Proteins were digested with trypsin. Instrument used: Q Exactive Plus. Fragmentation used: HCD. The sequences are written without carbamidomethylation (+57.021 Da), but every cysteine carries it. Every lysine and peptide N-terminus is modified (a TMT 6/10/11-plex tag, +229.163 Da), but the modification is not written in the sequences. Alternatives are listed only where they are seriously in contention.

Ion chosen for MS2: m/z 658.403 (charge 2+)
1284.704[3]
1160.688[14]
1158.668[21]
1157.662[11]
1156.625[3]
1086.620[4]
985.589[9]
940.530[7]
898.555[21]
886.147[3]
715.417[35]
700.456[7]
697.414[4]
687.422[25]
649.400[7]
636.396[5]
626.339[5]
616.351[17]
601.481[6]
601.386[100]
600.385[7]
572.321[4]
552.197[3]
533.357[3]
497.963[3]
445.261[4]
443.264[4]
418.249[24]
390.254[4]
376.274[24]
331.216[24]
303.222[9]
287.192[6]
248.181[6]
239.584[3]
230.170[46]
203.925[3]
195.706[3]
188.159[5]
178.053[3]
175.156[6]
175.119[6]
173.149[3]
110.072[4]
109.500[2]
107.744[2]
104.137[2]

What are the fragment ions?
whole tag (230.170); a1 (303.222); b1 (331.216); y1 (376.274); a2 (390.254); b2 (418.249); y3 (601.386); b4 (616.351); precursor-H2O^2 (649.400); a5 (687.422); b5-H2O (697.414); y4 (700.456); b5 (715.417); y6 (898.555); b7 (940.530); y7 (985.589)

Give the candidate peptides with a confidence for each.
TSPTVPQK
Match probability: 95%

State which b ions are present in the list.
b1, b2, b4, b5 and b7.